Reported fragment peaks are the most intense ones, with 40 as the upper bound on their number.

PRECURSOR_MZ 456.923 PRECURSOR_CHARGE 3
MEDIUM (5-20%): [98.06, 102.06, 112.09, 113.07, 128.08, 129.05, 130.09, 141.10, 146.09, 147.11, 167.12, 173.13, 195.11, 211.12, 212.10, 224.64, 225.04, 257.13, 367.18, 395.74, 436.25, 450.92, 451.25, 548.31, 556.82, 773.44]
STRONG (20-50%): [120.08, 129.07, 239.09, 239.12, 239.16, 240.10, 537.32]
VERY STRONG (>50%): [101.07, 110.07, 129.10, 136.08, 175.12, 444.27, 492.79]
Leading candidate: QQQPPPRPPPAR, probability 0.99
Modified residues: none
Calculated mass: 1367.7422 Da
Backbone bonds with an ion: 6 of 11
From protein: NEDD4-binding protein 2-like 1 (N4bp2l1, Q3V2Q8)
Taxon: Mus musculus
Neutral mass: 1367.747 Da
Fragment ions: {"101.07": "a1+", "112.09": "immonium R-NH3", "167.12": "internal PP-CO", "175.12": "y1+", "195.11": "internal PP", "239.12": "b2-H2O+", "240.10": "b2-NH3+", "257.13": "b2+", "367.18": "b3-H2O+", "395.74": "y7++", "444.27": "y8++", "450.92": "p-H2O+++", "451.25": "p-NH3+++", "492.79": "y9++", "537.32": "y5+", "548.31": "y10-NH3++", "556.82": "y10++", "773.44": "y7-NH3+"}

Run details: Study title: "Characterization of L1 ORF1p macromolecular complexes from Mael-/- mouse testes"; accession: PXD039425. The sample was sourced from Mus musculus. Experimental condition: strain: C57BL/6; material: testis extract; genotype: Mael knockout; time: 3 months of age; treatment: anti-ORF1p immunoprecipitation; rnase treatment: none. Peptides were generated by digestion with trypsin. Tandem mass spectra were obtained on Q Exactive by means of HCD fragmentation.